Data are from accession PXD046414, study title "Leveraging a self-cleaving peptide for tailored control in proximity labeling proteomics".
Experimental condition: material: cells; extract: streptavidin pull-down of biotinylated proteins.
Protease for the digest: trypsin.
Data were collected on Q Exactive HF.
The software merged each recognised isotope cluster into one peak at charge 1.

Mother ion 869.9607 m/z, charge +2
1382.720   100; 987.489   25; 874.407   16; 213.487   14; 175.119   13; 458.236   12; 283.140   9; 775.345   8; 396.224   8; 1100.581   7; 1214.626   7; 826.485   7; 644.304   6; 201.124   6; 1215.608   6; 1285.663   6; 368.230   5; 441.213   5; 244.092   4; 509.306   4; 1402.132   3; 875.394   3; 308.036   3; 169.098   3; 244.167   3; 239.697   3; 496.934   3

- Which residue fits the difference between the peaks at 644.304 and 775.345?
  gap=131.041; residue=methionine (M); residue mass=131.040

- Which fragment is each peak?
  y(1) at 175.119 | y(4) at 458.236 | y(6) at 644.304 | y(7) at 775.345 | y(8) at 874.407 | y(9) at 987.489 | y(10) at 1100.581 | y(11) at 1214.626 | y(12) at 1285.663 | y(13) at 1382.720 | y(4)-NH3 at 441.213 | a(2) at 201.124 | int. PA at 169.098 | int. GEG at 244.092 | int. PAN at 283.140 | int. PANI at 396.224 | int. PANIL at 509.306

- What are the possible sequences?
  #1 DLKPANILVMGEGPER	99%

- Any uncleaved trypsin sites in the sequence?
  The peptide contains none.

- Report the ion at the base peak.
  The peak at m/z 1382.720 is y(13): the last 13 residues (PANILVMGEGPER), charge 1+.

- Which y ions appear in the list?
  y1, y4, y6, y7, y8, y9, y10, y11, y12 and y13.